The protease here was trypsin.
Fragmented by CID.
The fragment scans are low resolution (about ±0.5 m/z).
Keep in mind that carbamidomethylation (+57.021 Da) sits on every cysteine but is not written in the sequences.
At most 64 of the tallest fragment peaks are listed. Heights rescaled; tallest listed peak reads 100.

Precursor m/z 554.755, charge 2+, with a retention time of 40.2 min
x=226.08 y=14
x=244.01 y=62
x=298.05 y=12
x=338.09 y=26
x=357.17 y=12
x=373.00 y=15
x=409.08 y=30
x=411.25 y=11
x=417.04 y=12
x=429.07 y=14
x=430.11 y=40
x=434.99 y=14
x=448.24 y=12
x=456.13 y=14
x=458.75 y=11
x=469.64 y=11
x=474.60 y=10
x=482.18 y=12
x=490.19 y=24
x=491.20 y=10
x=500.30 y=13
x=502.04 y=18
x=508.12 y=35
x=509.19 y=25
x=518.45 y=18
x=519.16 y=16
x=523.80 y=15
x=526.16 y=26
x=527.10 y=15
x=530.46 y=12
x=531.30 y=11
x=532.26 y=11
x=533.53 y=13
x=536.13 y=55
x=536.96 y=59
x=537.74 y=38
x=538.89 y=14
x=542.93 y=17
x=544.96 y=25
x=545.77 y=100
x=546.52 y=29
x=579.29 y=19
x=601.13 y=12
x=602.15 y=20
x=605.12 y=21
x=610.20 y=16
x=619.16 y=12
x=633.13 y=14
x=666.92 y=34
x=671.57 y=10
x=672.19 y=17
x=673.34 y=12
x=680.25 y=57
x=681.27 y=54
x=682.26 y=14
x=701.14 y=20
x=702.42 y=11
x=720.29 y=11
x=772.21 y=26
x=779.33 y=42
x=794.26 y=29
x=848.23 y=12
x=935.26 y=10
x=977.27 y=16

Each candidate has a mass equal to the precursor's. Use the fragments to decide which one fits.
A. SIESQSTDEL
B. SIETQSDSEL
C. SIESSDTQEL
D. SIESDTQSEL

C, SIESSDTQEL. Compare the matched b and y ions: 5 for A, 3 for B, 8 for C and 6 for D.

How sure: confident, 99%
Peak labels: 490.19 y4 | 605.12 y5 | 779.33 y7 | 417.04 b4 | 619.16 b6 | 720.29 b7 | 848.23 b8 | 977.27 b9 | 601.13 b6-H2O | 545.77 precursor-H2O^2 | 491.20 y4 isotope